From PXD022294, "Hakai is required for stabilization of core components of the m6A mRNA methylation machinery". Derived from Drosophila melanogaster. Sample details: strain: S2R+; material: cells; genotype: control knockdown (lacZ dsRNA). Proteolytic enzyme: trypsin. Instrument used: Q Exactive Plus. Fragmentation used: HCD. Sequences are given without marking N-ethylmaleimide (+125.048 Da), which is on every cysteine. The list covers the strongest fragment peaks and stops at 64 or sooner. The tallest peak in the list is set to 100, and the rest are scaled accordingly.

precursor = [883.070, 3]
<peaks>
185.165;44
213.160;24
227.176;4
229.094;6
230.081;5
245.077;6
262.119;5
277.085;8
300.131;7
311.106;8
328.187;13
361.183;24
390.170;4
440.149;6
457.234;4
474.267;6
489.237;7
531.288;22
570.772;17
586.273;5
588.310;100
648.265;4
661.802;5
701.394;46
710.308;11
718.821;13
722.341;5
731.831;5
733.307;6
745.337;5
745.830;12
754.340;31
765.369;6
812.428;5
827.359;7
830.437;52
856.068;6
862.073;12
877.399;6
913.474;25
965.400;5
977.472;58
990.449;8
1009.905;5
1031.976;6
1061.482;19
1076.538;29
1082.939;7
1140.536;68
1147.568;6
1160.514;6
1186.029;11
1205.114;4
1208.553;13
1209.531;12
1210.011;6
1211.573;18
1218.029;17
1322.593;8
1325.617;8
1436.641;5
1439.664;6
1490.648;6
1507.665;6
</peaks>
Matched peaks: 361.183 y3; 474.267 y4; 531.288 y5; 588.310 y6; 701.394 y7; 830.437 y8; 977.472 y9; 489.237 y9²⁺; 1140.536 y10; 570.772 y10²⁺; 1211.573 y11; 1325.617 y12; 1439.664 y13; 1160.514 y20²⁺; 1218.029 y21²⁺; 213.160 b2; 328.187 b3; 457.234 b4; 586.273 b5; 733.307 b6; 990.449 b8; 1061.482 b9; 1208.553 b10; 1322.593 b11; 661.802 b11²⁺; 1436.641 b12; 718.821 b12²⁺; 1507.665 b13; 754.340 b13²⁺; 812.428 y8-H2O; 913.474 y9-CH4SO; 1076.538 y10-CH4SO; 1147.568 y11-CH4SO; 1186.029 y21-CH4SO²⁺; 710.308 b12-NH3²⁺; 1490.648 b13-NH3; 745.337 b13-H2O²⁺; 745.830 b13-NH3²⁺; 827.359 b14-NH3²⁺; 965.400 b16-NH3²⁺; 185.165 a2; 877.399 p-NH3³⁺; 229.094 int. NN; 245.077 int. DE; 262.119 int. FN; 277.085 int. EM[Oxidation]; 300.131 int. NNA; 311.106 int. YM[Oxidation]; 390.170 int. M[Oxidation]EL; 440.149 int. YM[Oxidation]E
Proposed sequence: VLDEEM[Oxidation]KEAFNNAYM[Oxidation]ELGGLGER (0.99)
Elemental formula: C112H175N29O41S2; Share of listed intensity explained: 91%; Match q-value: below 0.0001; Precursor neutral mass: 2646.188 Da; Order not shown by the fragments: V1-L2, K7-E8, G21-R23